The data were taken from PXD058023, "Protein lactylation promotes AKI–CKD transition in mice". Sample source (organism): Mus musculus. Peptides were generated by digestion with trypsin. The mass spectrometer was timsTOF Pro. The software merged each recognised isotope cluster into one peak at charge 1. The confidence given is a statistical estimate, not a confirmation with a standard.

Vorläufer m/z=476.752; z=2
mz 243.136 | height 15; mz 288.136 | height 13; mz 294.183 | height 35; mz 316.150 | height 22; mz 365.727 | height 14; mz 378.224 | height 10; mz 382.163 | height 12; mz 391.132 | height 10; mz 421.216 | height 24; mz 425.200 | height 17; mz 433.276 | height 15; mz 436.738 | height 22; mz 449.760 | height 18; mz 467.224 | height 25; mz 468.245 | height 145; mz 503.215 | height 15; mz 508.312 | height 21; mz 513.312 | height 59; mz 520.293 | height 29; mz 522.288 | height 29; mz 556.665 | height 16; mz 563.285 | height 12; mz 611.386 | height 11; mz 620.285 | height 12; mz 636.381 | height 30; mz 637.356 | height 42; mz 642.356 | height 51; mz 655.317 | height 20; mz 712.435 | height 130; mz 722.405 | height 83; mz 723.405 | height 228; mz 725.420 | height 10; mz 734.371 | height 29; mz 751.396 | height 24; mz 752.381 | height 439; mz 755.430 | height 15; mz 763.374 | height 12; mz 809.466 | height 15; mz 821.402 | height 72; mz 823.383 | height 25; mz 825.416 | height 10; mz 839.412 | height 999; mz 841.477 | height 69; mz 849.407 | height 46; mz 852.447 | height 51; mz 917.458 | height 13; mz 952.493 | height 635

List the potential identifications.
ISDEK(+86.04)FK - 0.85

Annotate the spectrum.
m/z 294.183: y2
m/z 316.150: b3
m/z 508.312: y3
m/z 637.356: y4
m/z 734.371: y5-H2O
m/z 752.381: y5
m/z 821.402: y6-H2O
m/z 839.412: y6
m/z 952.493: prec

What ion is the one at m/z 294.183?
Assignment for m/z 294.183: y2, i.e. the last 2 residues (FK), charge 1+.

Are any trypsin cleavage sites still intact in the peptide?
No.

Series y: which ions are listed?
y2, y3, y4, y5 and y6.

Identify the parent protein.
Brefeldin A-inhibited guanine nucleotide-exchange protein 2 (Arfgef2, A2A5R2), residues 1730 to 1736.